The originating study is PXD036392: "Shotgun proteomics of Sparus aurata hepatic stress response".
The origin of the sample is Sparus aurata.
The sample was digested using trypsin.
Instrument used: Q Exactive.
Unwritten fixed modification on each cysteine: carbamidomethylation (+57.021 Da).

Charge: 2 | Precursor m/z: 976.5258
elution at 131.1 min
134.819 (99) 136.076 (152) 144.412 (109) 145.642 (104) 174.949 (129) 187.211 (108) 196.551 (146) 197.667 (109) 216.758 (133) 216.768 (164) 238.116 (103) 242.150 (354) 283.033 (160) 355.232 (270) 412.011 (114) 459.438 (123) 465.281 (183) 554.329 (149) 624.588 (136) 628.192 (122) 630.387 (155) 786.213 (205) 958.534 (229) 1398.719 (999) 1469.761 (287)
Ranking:
- QLLQAPLDDAQEILQTR [90%]
Modifications: none
Calculated monoisotopic mass: 1951.0375 Da
Intensity explained: 54%
Bond coverage: 6 of 16
Protein: Protein transport protein SEC23 (SEC23B, A0A671TXD4)
Measured neutral mass: 1951.037 Da
Order not fixed by the main ion series: Q1-L2, P6-D9, A10-E12, I13-R17
Assignments:
134.819 (99) [?] 136.076 (152) [?] 144.412 (109) [?] 145.642 (104) [?] 174.949 (129) [?] 187.211 (108) [?] 196.551 (146) [?] 197.667 (109) [?] 216.758 (133) [?] 216.768 (164) [?] 238.116 (103) [?] 242.150 (354) [b2] 283.033 (160) [?] 355.232 (270) [b3] 412.011 (114) [?] 459.438 (123) [?] 465.281 (183) [b4-H2O] 554.329 (149) [b5] 624.588 (136) [?] 628.192 (122) [?] 630.387 (155) [y5] 786.213 (205) [?] 958.534 (229) [y8] 1398.719 (999) [y12] 1469.761 (287) [y13]